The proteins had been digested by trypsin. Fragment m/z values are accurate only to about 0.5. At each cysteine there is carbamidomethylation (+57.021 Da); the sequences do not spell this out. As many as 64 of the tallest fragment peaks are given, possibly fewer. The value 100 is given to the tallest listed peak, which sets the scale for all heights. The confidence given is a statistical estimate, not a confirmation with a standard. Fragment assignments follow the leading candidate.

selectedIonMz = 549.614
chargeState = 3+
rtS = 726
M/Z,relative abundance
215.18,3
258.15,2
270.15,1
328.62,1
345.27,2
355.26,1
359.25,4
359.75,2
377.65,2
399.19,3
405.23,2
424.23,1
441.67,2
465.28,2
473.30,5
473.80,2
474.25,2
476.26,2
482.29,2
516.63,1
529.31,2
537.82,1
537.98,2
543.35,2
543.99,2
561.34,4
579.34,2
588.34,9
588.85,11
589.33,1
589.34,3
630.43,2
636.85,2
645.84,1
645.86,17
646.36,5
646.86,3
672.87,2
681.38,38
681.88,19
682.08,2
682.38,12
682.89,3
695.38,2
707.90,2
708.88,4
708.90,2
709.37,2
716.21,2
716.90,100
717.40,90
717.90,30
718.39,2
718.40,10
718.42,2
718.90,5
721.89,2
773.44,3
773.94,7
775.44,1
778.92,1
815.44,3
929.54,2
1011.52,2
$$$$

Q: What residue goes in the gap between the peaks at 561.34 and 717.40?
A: A gap of 156.06 fits arginine (R), residue mass 156.10.

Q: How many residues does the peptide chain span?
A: Peptide length = 15 residues.

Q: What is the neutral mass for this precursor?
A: 1645.820 Da [(m/z − 1.00728) × 3].

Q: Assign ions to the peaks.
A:
561.34: y(5)
717.40: y(6) +R
473.30: y(8)++ +ID
537.98: y(9)++ +E
588.34: y(10)++ +T
645.86: y(11)++ +D
681.38: y(12)++ +A
716.90: y(13)++ +A
773.44: y(14)++ +L
215.18: b(2) +TL
815.44: b(8)
543.35: y(5)-H2O
579.34: y(10)-H2O++
399.19: b(8)-H2O++
258.15: a(3)

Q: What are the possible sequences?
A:
  TLAADTEIDRESGIR - confident